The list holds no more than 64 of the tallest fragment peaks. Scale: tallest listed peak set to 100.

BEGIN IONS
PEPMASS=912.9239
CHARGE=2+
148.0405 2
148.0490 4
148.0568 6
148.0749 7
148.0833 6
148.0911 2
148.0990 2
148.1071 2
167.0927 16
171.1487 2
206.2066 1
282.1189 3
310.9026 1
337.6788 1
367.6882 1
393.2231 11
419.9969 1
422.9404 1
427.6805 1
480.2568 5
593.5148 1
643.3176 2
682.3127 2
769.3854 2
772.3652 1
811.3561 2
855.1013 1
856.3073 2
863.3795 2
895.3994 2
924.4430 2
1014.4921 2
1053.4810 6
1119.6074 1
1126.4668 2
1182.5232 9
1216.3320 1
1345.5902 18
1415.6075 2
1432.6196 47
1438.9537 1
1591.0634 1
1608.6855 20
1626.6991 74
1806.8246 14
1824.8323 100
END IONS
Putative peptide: VVH(cam)SYEELEENYTR (highly likely, 90%)
Modified residues: carbamidomethylation on H3 | Cleavages seen: 9 of 13 | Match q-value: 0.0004 | Taxon: Homo sapiens | Precursor neutral mass: 1823.833 Da | Residues whose order the peaks leave open: E10-R14
Labelled peaks:
682.3127,y5
811.3561,y6
924.4430,y7
1053.4810,y8
1182.5232,y9
1345.5902,y10
1432.6196,y11
1626.6991,y12
863.3795,y13^2
393.2231,b3
480.2568,b4
643.3176,b5
772.3652,b6
1014.4921,b8
1608.6855,y12-H2O
171.1487,a2
1824.8323,prec
282.1189,internal-H(cam)S

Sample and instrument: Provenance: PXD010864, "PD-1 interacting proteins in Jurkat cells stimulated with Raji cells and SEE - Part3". Sample: Homo sapiens. The protein sample was treated with trypsin for digestion. Note that the instrument was Orbitrap Fusion Lumos. Fragment m/z values are singly charged equivalents where a charge could be assigned, and as recorded otherwise.